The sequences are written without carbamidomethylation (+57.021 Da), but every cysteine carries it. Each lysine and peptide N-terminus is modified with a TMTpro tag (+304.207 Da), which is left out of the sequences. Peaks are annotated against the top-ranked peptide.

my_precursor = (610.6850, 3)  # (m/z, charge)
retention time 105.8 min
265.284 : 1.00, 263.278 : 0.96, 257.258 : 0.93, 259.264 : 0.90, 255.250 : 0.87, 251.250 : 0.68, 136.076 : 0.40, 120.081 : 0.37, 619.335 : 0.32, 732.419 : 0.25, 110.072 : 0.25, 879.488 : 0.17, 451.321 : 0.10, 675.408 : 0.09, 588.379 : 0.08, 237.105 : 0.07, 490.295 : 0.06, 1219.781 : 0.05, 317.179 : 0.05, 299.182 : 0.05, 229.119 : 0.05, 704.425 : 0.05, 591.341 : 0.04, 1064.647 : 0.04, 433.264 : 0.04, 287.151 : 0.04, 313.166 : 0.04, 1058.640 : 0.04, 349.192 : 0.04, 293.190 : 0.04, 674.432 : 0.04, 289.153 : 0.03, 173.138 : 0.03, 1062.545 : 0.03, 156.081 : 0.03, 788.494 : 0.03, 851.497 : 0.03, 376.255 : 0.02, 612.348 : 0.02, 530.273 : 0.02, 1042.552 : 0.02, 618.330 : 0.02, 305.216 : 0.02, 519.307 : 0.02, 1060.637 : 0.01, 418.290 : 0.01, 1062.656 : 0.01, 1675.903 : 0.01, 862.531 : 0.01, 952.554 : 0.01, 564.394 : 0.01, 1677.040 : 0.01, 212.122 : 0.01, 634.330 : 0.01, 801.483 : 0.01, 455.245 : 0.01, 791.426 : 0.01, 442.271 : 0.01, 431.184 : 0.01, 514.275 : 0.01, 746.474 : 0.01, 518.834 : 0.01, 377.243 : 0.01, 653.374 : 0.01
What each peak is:
m/z 451.321: y1 +K
m/z 588.379: y2 +H
m/z 675.408: y3 +S
m/z 788.494: y4 +L
m/z 376.255: b1 +A
m/z 490.295: b2 +N
m/z 619.335: b3 +E
m/z 732.419: b4 +L
m/z 879.488: b5 +F
m/z 1042.552: b6 +Y
m/z 591.341: a3
m/z 704.425: a4
m/z 851.497: a5
m/z 110.072: immonium H
m/z 120.081: immonium F
m/z 136.076: immonium Y
m/z 305.216: tag ion
Top hit: ANELFYLSHK
P(correct): 99%
Could also be: none close
Modified residues: only the fixed ones
Monoisotopic mass: 1829.0333 Da
Precursor error: -0.1 ppm
Share of listed intensity explained: 26%
Cleavages seen: 9 of 9
Precursor neutral mass: 1829.033 Da
Order not shown by the fragments: none

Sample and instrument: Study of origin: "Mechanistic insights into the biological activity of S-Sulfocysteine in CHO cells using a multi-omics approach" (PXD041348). Taxon: Cricetulus griseus. Sample details: run type: fraction series; strain: CHO-K1 GS; material: cells; extract: tryptic peptides, high pH reversed-phase fraction; fraction: fraction 4. Protein digestion was performed with trypsin. Note that the instrument was timsTOF Pro.